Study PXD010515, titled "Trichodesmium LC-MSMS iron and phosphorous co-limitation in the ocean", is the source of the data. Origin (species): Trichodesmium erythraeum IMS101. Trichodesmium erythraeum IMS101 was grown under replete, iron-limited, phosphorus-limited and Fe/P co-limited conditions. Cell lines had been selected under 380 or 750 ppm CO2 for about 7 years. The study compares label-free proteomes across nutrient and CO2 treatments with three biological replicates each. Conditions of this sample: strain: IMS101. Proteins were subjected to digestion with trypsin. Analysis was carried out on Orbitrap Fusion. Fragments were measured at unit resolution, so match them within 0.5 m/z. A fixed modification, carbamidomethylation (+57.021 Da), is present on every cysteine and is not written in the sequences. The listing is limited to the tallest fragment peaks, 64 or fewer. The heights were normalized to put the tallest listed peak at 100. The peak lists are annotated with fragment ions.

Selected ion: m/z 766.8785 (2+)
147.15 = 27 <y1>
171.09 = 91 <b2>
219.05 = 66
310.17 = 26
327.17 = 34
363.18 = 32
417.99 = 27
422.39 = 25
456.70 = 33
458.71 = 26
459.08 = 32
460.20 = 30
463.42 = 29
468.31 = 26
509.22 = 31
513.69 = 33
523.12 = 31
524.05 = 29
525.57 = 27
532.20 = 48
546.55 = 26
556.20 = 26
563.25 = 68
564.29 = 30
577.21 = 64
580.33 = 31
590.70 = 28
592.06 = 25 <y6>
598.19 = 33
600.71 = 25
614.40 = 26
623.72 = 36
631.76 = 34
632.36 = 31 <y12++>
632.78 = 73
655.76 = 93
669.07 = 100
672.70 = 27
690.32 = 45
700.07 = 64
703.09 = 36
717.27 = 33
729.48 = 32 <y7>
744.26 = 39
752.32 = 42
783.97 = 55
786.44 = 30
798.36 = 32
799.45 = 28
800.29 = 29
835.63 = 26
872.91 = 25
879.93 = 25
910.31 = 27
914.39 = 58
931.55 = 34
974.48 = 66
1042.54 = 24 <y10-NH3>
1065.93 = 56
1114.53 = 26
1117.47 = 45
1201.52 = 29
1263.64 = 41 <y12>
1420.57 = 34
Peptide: AVVFGDNTHAAAMTK
Chance of being right: 90%
Alternative assignments: none close
Modified residues: none | Mass error: -1.9 ppm | Matched intensity: 11% | Protein match: Light-independent protochlorophyllide reductase subunit B (chlB, Q10Y17) | Measured neutral mass: 1531.742 Da | Residues whose order the peaks leave open: A1-V2, F4-T8, A10-T14